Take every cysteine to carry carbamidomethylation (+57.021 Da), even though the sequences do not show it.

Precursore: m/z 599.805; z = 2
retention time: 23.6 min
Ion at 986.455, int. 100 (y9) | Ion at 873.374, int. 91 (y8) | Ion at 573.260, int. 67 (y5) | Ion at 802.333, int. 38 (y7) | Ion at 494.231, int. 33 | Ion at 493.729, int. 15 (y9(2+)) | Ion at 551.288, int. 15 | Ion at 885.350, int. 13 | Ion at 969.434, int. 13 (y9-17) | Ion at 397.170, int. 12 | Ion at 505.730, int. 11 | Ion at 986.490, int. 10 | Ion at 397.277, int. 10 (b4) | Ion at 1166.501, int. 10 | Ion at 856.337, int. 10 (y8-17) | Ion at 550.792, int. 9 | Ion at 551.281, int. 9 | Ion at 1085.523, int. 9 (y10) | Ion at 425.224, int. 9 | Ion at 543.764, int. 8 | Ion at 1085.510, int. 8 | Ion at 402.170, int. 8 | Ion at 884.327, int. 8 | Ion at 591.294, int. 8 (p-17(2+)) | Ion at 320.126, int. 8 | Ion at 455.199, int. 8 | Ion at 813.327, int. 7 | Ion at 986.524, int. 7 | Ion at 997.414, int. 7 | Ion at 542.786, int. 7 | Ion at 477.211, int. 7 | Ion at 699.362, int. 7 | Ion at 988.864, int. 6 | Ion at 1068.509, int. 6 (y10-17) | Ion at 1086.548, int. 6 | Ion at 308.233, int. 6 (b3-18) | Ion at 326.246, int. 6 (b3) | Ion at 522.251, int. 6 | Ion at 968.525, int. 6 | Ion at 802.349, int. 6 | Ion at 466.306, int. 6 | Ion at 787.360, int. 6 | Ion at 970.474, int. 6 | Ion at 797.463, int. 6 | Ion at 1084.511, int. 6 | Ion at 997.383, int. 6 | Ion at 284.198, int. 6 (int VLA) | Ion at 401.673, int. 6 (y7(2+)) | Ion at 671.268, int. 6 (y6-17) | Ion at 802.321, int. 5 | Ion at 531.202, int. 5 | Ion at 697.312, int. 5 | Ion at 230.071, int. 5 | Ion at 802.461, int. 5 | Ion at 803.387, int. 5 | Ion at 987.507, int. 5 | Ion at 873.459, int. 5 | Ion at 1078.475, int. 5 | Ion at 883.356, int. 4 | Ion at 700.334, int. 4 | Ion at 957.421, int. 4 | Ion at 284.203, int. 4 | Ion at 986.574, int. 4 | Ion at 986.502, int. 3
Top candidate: IVLANDPDADR, 99%
Calculated monoisotopic mass: 1197.5990 Da | Intensity explained: 53% | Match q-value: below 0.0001 | Precursor neutral mass: 1197.595 Da | Order taken from the database: N5-D6, P7-R11

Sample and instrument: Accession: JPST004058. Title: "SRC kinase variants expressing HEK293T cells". The sample is from Homo sapiens. Sample details: strain: HEK293T; material: cell lysate; extract: TiO2 phosphopeptide enrichment. Digestion of the proteins employed trypsin.